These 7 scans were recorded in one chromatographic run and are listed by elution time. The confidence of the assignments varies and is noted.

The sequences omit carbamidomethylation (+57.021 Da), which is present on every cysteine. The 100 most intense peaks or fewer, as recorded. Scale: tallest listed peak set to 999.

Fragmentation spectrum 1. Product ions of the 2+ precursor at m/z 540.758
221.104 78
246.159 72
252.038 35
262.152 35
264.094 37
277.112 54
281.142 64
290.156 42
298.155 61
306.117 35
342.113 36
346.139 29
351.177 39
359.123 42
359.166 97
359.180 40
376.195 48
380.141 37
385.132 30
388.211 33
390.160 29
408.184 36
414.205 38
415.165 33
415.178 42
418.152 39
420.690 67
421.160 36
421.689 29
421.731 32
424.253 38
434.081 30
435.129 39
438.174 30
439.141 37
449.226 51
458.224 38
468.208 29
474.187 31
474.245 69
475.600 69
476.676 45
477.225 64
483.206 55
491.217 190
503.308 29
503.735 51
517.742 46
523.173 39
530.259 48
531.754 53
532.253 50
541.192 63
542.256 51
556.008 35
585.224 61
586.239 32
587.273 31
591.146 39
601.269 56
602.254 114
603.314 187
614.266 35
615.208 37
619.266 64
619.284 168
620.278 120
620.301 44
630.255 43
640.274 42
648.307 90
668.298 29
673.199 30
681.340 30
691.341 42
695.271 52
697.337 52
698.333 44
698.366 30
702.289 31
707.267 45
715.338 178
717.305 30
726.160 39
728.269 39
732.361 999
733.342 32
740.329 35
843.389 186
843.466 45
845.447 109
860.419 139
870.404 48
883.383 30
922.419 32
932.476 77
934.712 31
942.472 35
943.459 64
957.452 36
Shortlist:
1. GYQLQDNSR (prob. 98%)
Interpreted peaks: 262.152 -> y2, 359.166 -> y3-NH3, 376.195 -> y3, 474.187 -> y4-NH3, 491.217 -> y4, 503.735 -> y8-NH3++, 531.754 -> prec-H2O++, 532.253 -> prec-H2O++ isotope, 601.269 -> y5-H2O, 602.254 -> y5-NH3, 619.284 -> y5, 715.338 -> y6-NH3, 732.361 -> y6, 843.389 -> y7-NH3, 860.419 -> y7

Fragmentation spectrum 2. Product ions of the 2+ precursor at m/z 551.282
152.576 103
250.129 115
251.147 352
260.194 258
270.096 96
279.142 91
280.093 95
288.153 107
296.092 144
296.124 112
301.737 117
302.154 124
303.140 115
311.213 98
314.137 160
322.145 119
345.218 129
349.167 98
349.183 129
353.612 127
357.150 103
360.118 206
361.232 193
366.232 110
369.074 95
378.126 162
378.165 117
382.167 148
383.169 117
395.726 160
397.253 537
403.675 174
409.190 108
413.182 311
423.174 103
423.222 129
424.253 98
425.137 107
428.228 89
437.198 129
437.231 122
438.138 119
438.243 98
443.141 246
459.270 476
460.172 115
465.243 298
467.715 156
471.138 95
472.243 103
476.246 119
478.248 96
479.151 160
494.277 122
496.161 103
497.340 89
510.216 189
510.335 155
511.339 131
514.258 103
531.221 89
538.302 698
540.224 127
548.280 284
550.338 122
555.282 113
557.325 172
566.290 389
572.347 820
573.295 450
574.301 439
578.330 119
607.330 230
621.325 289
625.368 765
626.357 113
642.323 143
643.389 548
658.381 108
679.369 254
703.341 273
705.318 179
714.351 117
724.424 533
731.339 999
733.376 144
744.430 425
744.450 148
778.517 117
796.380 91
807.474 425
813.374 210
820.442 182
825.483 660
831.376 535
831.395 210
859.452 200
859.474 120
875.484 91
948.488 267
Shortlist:
1. EM(ox)TVDLHLK (prob. 90%)
Interpreted peaks: 260.194 -> y2, 360.118 -> b3-H2O, 378.126 -> b3, 397.253 -> y3, 478.248 -> y8-NH3++, 510.335 -> y4, 625.368 -> y5, 705.318 -> b6, 724.424 -> y6, 807.474 -> y7-H2O, 825.483 -> y7

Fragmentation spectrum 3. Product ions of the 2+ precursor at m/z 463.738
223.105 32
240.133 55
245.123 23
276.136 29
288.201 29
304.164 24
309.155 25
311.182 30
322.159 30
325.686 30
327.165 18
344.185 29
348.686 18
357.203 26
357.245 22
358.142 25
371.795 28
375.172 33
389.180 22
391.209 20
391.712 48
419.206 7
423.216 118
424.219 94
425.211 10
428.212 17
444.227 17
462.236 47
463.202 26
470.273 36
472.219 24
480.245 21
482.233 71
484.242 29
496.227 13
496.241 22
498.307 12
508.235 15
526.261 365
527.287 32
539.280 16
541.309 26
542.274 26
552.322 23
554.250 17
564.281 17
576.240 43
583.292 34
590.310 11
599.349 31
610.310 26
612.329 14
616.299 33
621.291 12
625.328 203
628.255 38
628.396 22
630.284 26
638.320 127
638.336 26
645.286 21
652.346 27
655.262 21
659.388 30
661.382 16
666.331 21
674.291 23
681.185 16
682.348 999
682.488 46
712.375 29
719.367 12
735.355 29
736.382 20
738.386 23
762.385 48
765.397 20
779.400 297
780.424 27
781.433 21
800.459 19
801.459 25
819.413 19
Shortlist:
1. FPGVTSYR (prob. 90%)
Interpreted peaks: 304.164 -> y5-H2O++, 425.211 -> y3, 526.261 -> y4, 625.328 -> y5, 682.348 -> y6, 779.400 -> y7

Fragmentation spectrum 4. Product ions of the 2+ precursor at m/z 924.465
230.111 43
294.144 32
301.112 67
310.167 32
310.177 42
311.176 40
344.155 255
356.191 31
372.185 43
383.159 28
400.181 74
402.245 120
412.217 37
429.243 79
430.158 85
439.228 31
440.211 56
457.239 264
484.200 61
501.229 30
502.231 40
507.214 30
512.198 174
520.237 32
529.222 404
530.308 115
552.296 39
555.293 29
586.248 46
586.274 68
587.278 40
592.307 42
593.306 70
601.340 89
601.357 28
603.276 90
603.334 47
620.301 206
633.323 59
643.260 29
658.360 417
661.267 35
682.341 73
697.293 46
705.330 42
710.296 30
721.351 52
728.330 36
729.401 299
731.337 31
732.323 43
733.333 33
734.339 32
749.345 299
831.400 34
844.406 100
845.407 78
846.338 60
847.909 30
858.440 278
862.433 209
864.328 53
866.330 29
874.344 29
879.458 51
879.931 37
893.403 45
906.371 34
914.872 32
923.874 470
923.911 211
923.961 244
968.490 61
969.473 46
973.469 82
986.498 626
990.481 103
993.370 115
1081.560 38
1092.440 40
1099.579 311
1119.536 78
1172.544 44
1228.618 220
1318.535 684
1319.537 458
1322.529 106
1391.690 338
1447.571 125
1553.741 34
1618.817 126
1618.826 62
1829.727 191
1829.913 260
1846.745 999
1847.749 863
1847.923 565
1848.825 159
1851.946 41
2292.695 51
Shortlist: not identified

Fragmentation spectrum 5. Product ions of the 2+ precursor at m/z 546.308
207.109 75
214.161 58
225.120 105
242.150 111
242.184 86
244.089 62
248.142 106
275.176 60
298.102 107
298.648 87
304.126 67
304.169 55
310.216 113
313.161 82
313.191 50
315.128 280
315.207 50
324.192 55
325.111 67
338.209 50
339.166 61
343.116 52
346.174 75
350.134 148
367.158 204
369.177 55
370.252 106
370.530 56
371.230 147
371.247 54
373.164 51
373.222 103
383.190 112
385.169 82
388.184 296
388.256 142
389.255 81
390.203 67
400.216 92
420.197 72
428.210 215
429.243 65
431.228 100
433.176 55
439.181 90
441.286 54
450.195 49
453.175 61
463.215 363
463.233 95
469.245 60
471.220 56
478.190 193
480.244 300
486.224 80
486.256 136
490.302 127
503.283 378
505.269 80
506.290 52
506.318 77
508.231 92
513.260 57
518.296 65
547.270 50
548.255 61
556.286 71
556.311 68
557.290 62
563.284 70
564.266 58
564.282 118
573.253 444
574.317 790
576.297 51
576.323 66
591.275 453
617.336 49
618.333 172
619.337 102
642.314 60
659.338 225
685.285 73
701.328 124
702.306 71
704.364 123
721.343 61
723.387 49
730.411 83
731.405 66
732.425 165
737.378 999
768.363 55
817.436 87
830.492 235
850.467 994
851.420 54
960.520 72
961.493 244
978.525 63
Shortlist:
1. IKEFEGIQK (prob. 40%)
2. other (prob. 60%)
Interpreted peaks: 242.184 -> b2, 275.176 -> y2, 371.230 -> b3, 388.256 -> y3, 400.216 -> b7-H2O++, 490.302 -> a4, 518.296 -> b4, 556.311 -> y5-H2O, 574.317 -> y5, 704.364 -> b6, 817.436 -> b7, 960.520 -> y8-H2O, 961.493 -> y8-NH3, 978.525 -> y8

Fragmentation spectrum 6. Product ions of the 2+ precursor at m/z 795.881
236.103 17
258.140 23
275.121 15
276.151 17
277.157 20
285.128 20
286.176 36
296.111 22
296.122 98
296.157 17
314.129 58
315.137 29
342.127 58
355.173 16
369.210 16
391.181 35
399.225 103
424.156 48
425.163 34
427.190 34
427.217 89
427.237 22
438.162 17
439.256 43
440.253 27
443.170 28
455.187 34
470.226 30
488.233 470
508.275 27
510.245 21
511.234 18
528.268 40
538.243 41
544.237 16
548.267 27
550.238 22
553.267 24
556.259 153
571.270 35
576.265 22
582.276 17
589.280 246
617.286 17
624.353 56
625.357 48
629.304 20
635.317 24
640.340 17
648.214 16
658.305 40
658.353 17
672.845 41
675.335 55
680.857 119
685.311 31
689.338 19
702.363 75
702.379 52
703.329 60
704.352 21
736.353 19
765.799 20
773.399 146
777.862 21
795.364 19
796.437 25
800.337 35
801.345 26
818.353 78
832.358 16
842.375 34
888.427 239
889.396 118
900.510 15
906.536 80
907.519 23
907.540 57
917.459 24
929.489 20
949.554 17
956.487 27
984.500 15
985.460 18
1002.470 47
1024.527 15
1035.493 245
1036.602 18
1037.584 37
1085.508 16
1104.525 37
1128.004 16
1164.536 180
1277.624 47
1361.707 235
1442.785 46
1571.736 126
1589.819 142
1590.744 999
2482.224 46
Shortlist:
1. SPELESSVESENRK (prob. 40%)
2. other (prob. 60%)
Interpreted peaks: 296.122 -> b3-H2O, 314.129 -> b3, 427.217 -> b4, 538.243 -> b5-H2O, 556.259 -> b5, 1035.493 -> y9, 1164.536 -> y10, 1277.624 -> y11, 1590.744 -> prec

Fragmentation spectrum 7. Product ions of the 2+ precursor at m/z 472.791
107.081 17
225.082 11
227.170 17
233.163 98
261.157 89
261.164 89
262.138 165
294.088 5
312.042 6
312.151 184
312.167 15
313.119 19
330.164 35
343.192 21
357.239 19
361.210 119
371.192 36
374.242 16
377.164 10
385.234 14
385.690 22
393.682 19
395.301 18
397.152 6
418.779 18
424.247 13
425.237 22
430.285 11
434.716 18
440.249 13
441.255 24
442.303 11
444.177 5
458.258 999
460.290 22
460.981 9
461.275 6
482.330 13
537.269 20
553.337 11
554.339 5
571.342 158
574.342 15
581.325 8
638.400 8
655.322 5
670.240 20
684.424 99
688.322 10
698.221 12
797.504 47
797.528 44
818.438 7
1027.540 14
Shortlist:
1. FLLIPVDK (prob. 95%)
Interpreted peaks: 233.163 -> a2, 261.157 -> b2, 262.138 -> y2, 312.151 -> int PVD, 343.192 -> y3-H2O, 361.210 -> y3, 374.242 -> b3, 425.237 -> int IPVD, 440.249 -> y4-H2O, 458.258 -> y4, 553.337 -> y5-H2O, 554.339 -> y5-H2O isotope, 571.342 -> y5, 684.424 -> y6, 797.504 -> y7

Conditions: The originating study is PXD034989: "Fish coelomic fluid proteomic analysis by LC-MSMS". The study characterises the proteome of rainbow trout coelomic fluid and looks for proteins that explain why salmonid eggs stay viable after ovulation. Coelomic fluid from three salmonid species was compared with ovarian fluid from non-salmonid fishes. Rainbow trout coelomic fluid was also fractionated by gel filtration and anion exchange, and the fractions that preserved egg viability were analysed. The digestion used trypsin. Recorded on timsTOF Pro.